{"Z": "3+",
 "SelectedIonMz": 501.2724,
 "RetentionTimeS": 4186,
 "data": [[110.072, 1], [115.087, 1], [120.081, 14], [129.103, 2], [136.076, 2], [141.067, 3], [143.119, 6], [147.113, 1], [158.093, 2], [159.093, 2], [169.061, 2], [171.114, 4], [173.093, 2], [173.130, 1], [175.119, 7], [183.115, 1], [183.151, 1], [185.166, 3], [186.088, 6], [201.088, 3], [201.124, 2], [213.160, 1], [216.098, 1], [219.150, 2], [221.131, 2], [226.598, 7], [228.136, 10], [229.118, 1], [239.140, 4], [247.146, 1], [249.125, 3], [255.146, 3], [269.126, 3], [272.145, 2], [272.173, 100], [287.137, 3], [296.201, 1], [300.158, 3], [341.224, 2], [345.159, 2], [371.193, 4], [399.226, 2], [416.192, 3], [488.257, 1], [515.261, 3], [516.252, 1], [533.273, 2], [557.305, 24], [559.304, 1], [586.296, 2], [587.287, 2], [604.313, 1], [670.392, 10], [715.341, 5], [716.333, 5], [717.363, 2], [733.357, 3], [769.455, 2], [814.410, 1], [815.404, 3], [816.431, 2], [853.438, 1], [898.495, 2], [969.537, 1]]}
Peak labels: y1 +R (175.119) | y2 +P (272.173) | y5 +GLD (557.305) | y6 +L (670.392) | y7 +V (769.455) | y8 +E (898.495) | y9 +A (969.537) | b2 +AN (186.088) | b3 +T (287.137) | b5 +FV (533.273) | b6 +A (604.313) | b7 +E (733.357) | y2-NH3 (255.146) | b2-NH3 (169.061) | b3-H2O (269.126) | b4-H2O (416.192) | b5-H2O (515.261) | b5-NH3 (516.252) | b6-H2O (586.296) | b6-NH3 (587.287) | b7-H2O (715.341) | b7-NH3 (716.333) | b8-H2O (814.410) | b8-NH3 (815.404) | a2 (158.093) | int VA-CO (143.119) | int VA (171.114) | int AE-CO (173.093) | int VL-CO (185.166) | int AE (201.088) | int EV-CO (201.124) | int VL (213.160) | int NT (216.098) | int FV-CO (219.150) | int TF-CO (221.131) | int EV (229.118) | int FV (247.146) | int TF (249.125) | int VAE (300.158) | int VAEV (399.226) | imm(F) (120.081)
Proposed peptides:
1. ANTFVAEVLGLDPR (0.99)
Modified residues: none
Mass error: +1.1 ppm
Bonds covered: 9 of 13
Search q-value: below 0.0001
Measured neutral mass: 1500.795 Da
Order taken from the database: A1-N2, F4-V5, G10-D12

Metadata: The sample originates from Arabidopsis thaliana. Sample details: strain: Col-0; genotype: wild type; treatment: 15N metabolic labelling. Enzyme used for proteolysis: trypsin. Spectra from Orbitrap Exploris 240, fragmentation method HCD.